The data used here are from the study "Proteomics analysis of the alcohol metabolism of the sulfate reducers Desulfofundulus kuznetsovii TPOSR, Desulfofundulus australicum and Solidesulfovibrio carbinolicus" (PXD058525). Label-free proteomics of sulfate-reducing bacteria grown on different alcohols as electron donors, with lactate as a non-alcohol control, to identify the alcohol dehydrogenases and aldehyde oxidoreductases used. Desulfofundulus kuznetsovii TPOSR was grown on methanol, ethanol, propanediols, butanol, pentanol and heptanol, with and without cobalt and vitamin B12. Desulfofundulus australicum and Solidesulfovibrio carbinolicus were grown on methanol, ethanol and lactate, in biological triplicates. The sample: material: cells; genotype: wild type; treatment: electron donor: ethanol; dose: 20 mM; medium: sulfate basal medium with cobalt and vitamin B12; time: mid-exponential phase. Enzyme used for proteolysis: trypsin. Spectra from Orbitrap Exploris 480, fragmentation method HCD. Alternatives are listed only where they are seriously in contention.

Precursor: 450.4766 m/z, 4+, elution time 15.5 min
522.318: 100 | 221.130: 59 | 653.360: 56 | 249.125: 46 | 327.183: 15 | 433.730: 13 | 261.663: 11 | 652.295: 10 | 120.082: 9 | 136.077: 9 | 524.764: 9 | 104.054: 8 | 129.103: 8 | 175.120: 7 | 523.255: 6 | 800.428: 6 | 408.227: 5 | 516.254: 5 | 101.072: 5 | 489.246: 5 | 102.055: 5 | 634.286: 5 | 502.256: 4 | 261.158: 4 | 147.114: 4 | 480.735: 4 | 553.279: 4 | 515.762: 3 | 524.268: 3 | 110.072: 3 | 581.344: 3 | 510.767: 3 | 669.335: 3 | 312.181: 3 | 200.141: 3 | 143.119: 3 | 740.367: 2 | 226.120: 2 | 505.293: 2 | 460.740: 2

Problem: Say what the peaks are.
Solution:
101.072  Imm-Q
102.055  Imm-E
120.082  Imm-F
129.103  y1-H2O
136.077  Imm-Y
147.114  y1
261.158  y2
408.227  y3
480.735  b8-NH3++
489.246  b8++
515.762  b9-H2O++
516.254  b9-NH3++
523.255  y4
524.764  b9++
634.286  y5-H2O
652.295  y5

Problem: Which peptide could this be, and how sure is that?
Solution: ARSDKYQQAVEDFNK
Match probability: 99%

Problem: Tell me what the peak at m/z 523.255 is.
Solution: m/z 523.255 corresponds to y4, i.e. the last 4 residues (DFNK), charge 1+.